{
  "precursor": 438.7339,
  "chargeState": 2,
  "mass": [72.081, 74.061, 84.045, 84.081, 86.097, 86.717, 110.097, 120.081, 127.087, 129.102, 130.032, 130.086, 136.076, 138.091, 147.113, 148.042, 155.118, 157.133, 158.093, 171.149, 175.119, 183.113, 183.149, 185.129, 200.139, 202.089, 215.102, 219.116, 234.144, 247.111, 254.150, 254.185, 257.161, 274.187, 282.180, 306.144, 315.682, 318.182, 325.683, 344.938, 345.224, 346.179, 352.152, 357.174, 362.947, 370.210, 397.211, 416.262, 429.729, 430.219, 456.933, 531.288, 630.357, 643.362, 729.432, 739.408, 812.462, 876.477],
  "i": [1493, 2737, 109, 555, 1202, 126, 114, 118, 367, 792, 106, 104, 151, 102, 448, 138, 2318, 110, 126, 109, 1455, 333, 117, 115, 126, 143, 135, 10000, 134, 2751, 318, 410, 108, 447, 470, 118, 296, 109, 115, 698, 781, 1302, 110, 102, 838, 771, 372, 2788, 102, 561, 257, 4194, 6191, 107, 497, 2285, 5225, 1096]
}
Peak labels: 72.081 [imm. V], 158.093 [y1-NH3], 175.119 [y1], 183.113 [b2-CH4SO], 215.102 [int(VD)], 219.116 [a2], 247.111 [b2], 257.161 [y2-NH3], 274.187 [y2], 282.180 [b3-CH4SO], 315.682 [y6²⁺], 318.182 [a3], 345.224 [y3], 346.179 [b3], 357.174 [int(VDAA)], 397.211 [b4-CH4SO], 416.262 [y4], 429.729 [p-H2O²⁺], 430.219 [p-NH3²⁺], 531.288 [y5], 630.357 [y6], 729.432 [y7]
Rank 1: M[Oxidation]VVDAAVR (firm, 99%)
PTMs: oxidation on M1 | Monoisotopic mass: 875.4535 Da | Explained intensity: 60% | Bond coverage: 7 of 7 | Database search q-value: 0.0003 | Residues whose order the peaks leave open: none

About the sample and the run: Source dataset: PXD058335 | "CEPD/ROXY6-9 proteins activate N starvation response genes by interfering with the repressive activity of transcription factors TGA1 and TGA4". The analysed material came from Arabidopsis thaliana. Conditions of this sample: strain: Col-0; material: root; treatment: biotin 150 µM, 1 h; extract: streptavidin pull-down of biotinylated proteins. Digestion was done with trypsin. The instrument used was Q Exactive HF. Processing: isotope clusters collapsed and converted to charge 1; other peaks left as measured.